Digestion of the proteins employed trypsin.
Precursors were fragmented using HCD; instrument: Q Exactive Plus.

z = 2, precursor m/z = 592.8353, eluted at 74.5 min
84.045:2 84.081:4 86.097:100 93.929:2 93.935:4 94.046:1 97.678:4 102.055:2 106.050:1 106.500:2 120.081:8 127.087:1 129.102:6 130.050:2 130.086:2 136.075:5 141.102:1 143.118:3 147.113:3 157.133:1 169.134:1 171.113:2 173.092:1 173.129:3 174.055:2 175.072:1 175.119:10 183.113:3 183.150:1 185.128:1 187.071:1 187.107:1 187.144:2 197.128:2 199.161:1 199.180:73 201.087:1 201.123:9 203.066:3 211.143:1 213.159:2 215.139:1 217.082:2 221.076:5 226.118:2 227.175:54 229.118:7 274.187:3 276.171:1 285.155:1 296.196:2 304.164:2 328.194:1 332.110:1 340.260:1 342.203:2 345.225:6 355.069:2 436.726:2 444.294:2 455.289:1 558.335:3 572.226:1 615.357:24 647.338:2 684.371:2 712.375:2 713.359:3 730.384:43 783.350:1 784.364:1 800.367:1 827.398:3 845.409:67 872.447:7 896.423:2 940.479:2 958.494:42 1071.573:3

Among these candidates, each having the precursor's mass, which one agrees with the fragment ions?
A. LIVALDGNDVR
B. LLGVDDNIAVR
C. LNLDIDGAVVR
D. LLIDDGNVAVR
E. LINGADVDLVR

Answer: D

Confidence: 0.99
Annotation: y1 = 175.12, y2 = 274.19, y3 = 345.23, y4 = 444.29, y5 = 558.34, y6 = 615.36, y7 = 730.38, y8 = 845.41, y9 = 958.49, y10 = 1071.57, b2 = 227.18, b3 = 340.26, b4 = 455.29, y3-NH3 = 328.19, y7-H2O = 712.38, y7-NH3 = 713.36, y8-H2O = 827.40, y9-H2O = 940.48, a2 = 199.18, internal VA-CO = 143.12, internal VA = 171.11, internal ID-CO = 201.12, internal ID = 229.12, internal NVA = 285.16, internal LID = 342.20, imm(L/I) = 86.10